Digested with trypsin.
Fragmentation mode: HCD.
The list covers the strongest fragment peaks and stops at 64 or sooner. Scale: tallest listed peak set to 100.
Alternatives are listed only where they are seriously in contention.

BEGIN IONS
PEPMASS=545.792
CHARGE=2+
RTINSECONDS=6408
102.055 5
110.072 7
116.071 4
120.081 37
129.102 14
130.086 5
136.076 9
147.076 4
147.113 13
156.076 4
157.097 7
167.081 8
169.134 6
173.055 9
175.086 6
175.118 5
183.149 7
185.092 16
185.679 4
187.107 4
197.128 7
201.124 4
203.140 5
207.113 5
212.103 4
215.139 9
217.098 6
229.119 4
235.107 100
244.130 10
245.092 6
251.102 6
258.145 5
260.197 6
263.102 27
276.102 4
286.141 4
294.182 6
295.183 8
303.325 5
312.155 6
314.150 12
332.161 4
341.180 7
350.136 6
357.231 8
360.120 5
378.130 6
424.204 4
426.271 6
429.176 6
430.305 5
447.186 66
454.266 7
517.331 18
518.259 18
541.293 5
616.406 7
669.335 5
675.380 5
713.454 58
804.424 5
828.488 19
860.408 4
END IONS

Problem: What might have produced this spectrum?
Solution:
#1 DFDPVSGILK	very strong

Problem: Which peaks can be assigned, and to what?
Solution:
- a2, 235.107
- y7, 713.454
- imm F, 120.081
- b2, 263.102
- y8, 828.488
- y5, 517.331
- y1-H2O, 129.102
- y1, 147.113
- VSG internal, 244.130
- y7++, 357.231
- PV internal, 197.128
- PVSG internal, 341.180
- PVSGI internal, 454.266
- y6, 616.406
- y2, 260.197
- b2-H2O, 245.092
- b3, 378.130
- PV-CO internal, 169.134
- a3, 350.136
- DPV internal, 312.155
- y1-NH3, 130.086
- b3-H2O, 360.120
- y4, 430.305
- SGI internal, 258.145
- VS internal, 187.107

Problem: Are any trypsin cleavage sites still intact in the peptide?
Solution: None.

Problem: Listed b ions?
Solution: b2 and b3.